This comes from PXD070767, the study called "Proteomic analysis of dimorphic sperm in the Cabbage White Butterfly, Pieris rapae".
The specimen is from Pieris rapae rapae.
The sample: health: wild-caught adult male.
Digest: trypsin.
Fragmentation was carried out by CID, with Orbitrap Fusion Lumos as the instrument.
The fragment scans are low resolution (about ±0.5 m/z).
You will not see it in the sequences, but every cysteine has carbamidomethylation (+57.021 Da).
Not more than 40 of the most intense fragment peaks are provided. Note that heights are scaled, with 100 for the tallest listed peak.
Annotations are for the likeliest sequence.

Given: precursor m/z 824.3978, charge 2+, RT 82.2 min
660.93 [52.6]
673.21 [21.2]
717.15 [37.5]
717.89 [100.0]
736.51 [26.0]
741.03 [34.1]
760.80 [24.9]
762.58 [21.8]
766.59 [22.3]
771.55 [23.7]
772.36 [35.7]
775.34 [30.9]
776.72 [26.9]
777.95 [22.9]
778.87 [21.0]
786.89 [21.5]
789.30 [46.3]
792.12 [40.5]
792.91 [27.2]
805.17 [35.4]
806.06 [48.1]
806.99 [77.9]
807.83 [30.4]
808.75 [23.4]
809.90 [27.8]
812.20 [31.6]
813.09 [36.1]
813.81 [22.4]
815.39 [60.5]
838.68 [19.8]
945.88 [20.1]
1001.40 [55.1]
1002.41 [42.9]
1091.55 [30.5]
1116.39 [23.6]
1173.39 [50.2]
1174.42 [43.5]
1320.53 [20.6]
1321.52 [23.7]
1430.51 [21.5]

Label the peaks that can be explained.
815.39 = p-H2O(2+); 1001.40 = y8; 660.93 = y11(2+); 1173.39 = y10; 1174.42 = y10 13C; 1002.41 = y8 13C; 717.15 = y12(2+); 1116.39 = y9; 1430.51 = b12; 1320.53 = y11

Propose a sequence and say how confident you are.
VDIFGDYYDDKVAK
Certainty: very strong, 99%

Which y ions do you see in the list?
y8, y9, y10, y11 and y12.

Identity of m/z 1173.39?
The peak at m/z 1173.39 is the ion y10, which here means the last 10 residues (GDYYDDKVAK), charge 1+.